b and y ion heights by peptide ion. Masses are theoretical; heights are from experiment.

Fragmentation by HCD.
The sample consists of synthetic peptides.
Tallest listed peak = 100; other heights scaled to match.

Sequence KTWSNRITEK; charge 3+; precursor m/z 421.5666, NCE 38
1) 147.113;44 y1
2) 230.150;4 b2
3) 276.155;8 y2
4) 377.203;11 y3
5) 387.206;3 b6^2
6) 424.235;7 y7^2
7) 443.748;2 b7^2
8) 490.287;4 y4
9) 494.272;2 b8^2
10) 517.275;12 y8^2
11) 567.799;3 y9^2
12) 617.304;3 b5
13) 760.431;13 y6
14) 847.463;100 y7
15) 987.537;4 b8
16) 1033.542;8 y8

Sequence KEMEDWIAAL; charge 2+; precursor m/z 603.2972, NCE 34
1) 132.102;71 y1
2) 203.139;100 y2
3) 258.145;3 b2
4) 274.176;7 y3
5) 387.260;1 y4
6) 389.185;3 b3
7) 410.171;9 b6^2
8) 466.713;5 b7^2
9) 518.228;5 b4
10) 633.255;12 b5
11) 819.334;52 b6
12) 932.418;26 b7

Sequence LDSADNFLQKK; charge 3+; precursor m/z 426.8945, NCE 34
1) 147.113;100 y1
2) 229.118;38 b2
3) 275.208;48 y2
4) 389.235;18 y6^2
5) 403.266;26 y3
6) 446.748;37 y7^2
7) 482.267;28 y8^2
8) 516.350;52 y4
9) 525.783;41 y9^2
10) 583.296;36 y10^2
11) 663.419;40 y5
12) 777.462;43 y6
13) 892.489;64 y7
14) 963.526;26 y8

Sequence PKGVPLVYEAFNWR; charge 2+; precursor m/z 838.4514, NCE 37
1) 175.119;19 y1
2) 226.155;26 b2
3) 283.176;22 b3
4) 361.198;2 y2
5) 382.245;17 b4
6) 475.241;2 y3
7) 622.310;2 y4
8) 693.347;18 y5
9) 822.389;6 y6
10) 985.453;19 y7
11) 1084.521;14 y8
12) 1197.605;8 y9
13) 1294.658;100 y10
14) 1450.748;15 y12

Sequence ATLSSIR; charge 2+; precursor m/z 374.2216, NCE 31
1) 173.092;18 b2
2) 175.119;20 y1
3) 231.637;1 y4^2
4) 286.176;1 b3
5) 288.203;5 y2
6) 375.235;17 y3
7) 462.267;100 y4
8) 575.351;81 y5
9) 676.399;9 y6

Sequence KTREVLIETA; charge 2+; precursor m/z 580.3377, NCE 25
1) 191.103;56 y2
2) 320.145;15 y3
3) 364.227;5 b6^2
4) 386.251;1 b3
5) 420.769;23 b7^2
6) 433.229;4 y4
7) 485.290;80 b8^2
8) 535.814;100 b9^2
9) 546.313;2 y5
10) 614.362;7 b5
11) 727.446;20 b6
12) 840.530;49 b7
13) 930.525;1 y8
14) 969.573;50 b8
15) 1031.573;6 y9

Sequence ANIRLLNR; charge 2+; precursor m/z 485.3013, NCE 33
1) 175.119;100 y1
2) 186.087;70 b2
3) 228.140;7 b4^2
4) 289.162;20 y2
5) 299.171;9 b3
6) 336.219;5 y5^2
7) 392.761;23 y6^2
8) 402.246;35 y3
9) 449.783;3 y7^2
10) 455.272;32 b4
11) 515.330;79 y4
12) 568.357;16 b5
13) 681.441;26 b6
14) 795.484;65 b7

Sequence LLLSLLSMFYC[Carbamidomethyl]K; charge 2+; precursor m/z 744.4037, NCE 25
1) 147.113;17 y1
2) 227.175;100 b2
3) 307.143;17 y2
4) 340.259;27 b3
5) 427.292;38 b4
6) 470.207;22 y3
7) 540.376;18 b5
8) 617.275;21 y4
9) 631.320;15 y10^2
10) 653.460;6 b6
11) 748.316;24 y5
12) 835.348;95 y6
13) 948.432;81 y7
14) 1061.516;34 y8
15) 1148.548;82 y9
16) 1261.632;71 y10